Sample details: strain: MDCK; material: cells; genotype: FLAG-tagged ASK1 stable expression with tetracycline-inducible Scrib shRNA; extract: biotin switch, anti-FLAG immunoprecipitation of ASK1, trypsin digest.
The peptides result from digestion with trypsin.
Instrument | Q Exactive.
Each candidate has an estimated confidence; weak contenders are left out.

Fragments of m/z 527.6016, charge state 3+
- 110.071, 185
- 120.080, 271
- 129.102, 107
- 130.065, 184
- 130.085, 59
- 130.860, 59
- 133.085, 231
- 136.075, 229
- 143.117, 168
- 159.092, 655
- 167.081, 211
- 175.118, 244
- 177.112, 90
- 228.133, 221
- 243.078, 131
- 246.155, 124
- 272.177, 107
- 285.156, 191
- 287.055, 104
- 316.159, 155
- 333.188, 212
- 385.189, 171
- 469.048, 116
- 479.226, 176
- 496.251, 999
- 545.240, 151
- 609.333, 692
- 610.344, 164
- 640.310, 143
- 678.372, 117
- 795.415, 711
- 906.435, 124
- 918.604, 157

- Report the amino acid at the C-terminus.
  Residue: arginine (R).

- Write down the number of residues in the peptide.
  Its length is 13 residues.

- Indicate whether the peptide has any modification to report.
  No reportable modification.

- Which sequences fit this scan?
  EMGLNLQWLYSAR [firm, 99%]

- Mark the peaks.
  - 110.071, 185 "none"
- 120.080, 271 "none"
- 129.102, 107 "none"
- 130.065, 184 "none"
- 130.085, 59 "none"
- 130.860, 59 "none"
- 133.085, 231 "none"
- 136.075, 229 "imm(Y)"
- 143.117, 168 "none"
- 159.092, 655 "imm(W)"
- 167.081, 211 "none"
- 175.118, 244 "y1"
- 177.112, 90 "none"
- 228.133, 221 "internal LN"
- 243.078, 131 "b2-H2O"
- 246.155, 124 "y2"
- 272.177, 107 "none"
- 285.156, 191 "internal GLN"
- 287.055, 104 "none"
- 316.159, 155 "y3-NH3"
- 333.188, 212 "y3"
- 385.189, 171 "none"
- 469.048, 116 "none"
- 479.226, 176 "y4-NH3"
- 496.251, 999 "y4"
- 545.240, 151 "b5"
- 609.333, 692 "y5"
- 610.344, 164 "none"
- 640.310, 143 "b6-H2O"
- 678.372, 117 "none"
- 795.415, 711 "y6"
- 906.435, 124 "y7-NH3"
- 918.604, 157 "none"

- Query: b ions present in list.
  b5.

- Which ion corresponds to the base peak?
  That peak, m/z 496.251, is y4: the last 4 residues (YSAR), charge 1+.

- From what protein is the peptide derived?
  Transferrin receptor protein 1 (TFRC, Q9GLD3), residues 644 to 656; it is shared, with other genes numbering 3.

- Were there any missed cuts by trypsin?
  Zero.